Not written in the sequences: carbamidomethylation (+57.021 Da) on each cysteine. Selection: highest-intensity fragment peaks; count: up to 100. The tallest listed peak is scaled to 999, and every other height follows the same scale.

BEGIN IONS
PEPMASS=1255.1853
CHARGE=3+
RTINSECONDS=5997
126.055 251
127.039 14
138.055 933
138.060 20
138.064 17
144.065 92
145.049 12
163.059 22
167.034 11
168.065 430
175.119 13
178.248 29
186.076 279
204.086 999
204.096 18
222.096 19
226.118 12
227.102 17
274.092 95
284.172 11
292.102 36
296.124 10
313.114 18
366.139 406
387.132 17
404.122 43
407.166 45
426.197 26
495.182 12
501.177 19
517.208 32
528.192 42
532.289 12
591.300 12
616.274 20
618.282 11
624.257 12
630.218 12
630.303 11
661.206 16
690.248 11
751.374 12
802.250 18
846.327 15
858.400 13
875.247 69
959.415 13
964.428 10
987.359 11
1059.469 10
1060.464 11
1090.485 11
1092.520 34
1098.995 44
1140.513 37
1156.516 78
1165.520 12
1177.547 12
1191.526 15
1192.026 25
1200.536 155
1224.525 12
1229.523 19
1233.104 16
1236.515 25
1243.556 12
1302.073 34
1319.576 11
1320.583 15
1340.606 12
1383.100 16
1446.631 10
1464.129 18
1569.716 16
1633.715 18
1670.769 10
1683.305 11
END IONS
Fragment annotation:
y2	284.172
y4	532.289
b3	404.122
b4	517.208
b5	616.274
b7	846.327
b8	959.415
b9	1060.464
b11-H2O	1319.576
ox HexNAc fragment	138.055
ox HexNAc fragment	144.065
ox HexNAc-2H2O	168.065
ox HexNAc-H2O	186.076
ox HexNAc	204.086
ox HexHexNAc	366.139
ox Hex2HexNAc	528.192
Y0(2+)	1098.995
Y1(2+)	1200.536
Y2(2+)	1302.073
Y3(2+)	1383.100
Y4(2+)	1464.129
b11-H2O 13C	1320.583
Proposed sequence: DQCIVDDITYNVNDTFHK carrying about 1566 Da of N-glycan of unsettled composition, taking the precursor as the M+1 isotope peak (high, 90%)

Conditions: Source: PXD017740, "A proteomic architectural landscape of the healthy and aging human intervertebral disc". organism=Homo sapiens. Spatial proteomics of human lumbar intervertebral discs from a young and an aged cadaver, sampling 11 locations (outer and inner annulus fibrosus, nucleus pulposus and transition zone) across three disc levels to build a reference proteome and describe age-related changes. Digestion: trypsin. Tandem mass spectra were obtained on Orbitrap Fusion Lumos by means of HCD fragmentation.